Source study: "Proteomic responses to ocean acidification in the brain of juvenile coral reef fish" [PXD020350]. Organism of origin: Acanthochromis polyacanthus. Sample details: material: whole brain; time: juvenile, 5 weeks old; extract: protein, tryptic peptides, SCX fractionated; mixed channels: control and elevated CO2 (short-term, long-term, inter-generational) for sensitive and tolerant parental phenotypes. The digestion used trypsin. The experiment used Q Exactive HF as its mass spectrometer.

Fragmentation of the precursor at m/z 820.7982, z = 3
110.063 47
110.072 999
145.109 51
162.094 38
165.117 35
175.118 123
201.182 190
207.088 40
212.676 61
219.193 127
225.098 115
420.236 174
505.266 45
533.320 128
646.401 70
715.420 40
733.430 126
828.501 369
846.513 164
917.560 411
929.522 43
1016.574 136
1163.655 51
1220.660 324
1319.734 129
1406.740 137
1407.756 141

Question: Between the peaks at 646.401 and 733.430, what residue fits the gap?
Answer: With a residue mass of 87.032, serine (S) matches the gap of 87.029.

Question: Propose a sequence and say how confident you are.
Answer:
1. (+304.21)-DLISLAHSVGFSTPLLVSGSR | 99%

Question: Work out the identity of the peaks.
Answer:
mz,ion
110.07,H immonium
917.56,b(6)
828.50,y(8)
1220.66,y(12)
420.24,b(1)
846.51,b(5)
1406.74,y(14)
1016.57,y(10)
1319.73,y(13)
533.32,b(2)
733.43,b(4)
175.12,y(1)
225.10,internal HS
646.40,b(3)
1163.66,y(11)
505.27,y(5)
929.52,y(9)
207.09,internal HS-H2O
715.42,b(4)-H2O

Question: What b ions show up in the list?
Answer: b1, b2, b3, b4, b5 and b6.